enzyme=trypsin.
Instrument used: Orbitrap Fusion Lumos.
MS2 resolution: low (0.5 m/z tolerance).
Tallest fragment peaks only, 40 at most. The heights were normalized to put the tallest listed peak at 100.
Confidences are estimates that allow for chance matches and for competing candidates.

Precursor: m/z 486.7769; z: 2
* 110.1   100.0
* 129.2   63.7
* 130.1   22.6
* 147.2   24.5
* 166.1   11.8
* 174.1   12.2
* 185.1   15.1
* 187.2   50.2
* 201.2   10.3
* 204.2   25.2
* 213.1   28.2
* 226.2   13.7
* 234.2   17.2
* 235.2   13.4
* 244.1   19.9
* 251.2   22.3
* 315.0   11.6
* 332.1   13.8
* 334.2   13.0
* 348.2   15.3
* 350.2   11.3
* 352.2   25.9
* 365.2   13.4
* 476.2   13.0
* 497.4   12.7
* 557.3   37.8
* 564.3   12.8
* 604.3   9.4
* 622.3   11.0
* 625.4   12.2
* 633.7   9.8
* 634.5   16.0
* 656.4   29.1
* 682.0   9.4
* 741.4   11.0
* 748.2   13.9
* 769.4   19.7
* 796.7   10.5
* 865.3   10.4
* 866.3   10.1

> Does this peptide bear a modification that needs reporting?
Modifications to report: none.

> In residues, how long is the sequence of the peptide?
Number of residues: 9.

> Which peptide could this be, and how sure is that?
KAAPEKNSK 0.99

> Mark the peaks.
129.2 → y1-H2O
147.2 → y1
234.2 → y2
348.2 → y3
476.2 → y4
497.4 → b5
625.4 → b6
350.2 → b4-H2O

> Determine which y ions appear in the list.
y1, y2, y3 and y4.

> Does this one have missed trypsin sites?
Count: 2. Location: after K1 and K6.